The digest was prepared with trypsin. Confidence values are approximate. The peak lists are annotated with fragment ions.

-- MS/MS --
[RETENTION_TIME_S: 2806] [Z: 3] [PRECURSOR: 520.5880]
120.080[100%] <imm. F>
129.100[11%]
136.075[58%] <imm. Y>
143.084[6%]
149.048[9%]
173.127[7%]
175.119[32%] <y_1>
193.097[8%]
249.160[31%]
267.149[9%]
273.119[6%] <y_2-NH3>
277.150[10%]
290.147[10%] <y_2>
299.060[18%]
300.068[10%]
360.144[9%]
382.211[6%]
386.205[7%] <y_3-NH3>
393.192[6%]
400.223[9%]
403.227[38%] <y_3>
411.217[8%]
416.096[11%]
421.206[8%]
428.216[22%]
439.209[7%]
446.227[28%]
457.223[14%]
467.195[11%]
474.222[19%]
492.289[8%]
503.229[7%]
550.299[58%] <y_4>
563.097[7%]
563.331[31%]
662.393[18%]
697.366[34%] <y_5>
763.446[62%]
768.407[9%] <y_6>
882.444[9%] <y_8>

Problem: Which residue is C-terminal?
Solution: Arginine [R].

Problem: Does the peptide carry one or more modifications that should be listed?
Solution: No modifications to list.

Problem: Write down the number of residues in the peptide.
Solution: Number of residues: 14.

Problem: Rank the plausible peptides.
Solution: LGYETNGGAFFLDR, 0.99